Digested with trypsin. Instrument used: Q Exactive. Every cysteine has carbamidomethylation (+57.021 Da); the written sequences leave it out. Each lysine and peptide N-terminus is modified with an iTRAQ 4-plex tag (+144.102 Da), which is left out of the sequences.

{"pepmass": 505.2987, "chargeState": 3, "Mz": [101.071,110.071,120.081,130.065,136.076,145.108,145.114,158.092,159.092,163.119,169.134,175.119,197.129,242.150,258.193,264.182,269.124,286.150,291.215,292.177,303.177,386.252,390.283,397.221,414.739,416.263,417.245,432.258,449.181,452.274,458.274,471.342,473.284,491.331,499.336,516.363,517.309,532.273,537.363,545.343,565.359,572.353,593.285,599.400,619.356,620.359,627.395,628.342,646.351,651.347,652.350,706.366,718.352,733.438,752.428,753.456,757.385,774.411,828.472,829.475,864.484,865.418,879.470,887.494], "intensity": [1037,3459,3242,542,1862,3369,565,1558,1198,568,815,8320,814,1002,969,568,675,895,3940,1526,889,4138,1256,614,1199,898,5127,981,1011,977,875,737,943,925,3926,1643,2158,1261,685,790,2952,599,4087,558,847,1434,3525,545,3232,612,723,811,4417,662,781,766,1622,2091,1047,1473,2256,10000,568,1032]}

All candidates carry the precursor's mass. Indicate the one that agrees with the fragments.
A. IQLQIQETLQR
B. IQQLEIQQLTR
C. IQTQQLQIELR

A fits best. A count of matched b and y ions gives 11 for A, 6 for B and 4 for C.

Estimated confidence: confident
Fragment annotation:
175.119,y1
386.252,b2
499.336,b3
627.395,b4
145.108,cleaved tag
646.351,y5
517.309,y4
774.411,y6
757.385,y6-NH3
158.092,y1-NH3
101.071,imm(Q)
887.494,y7
258.193,b1
416.263,y3
286.150,y2-NH3
303.177,y2
471.342,a3
599.400,a4
628.342,y5-H2O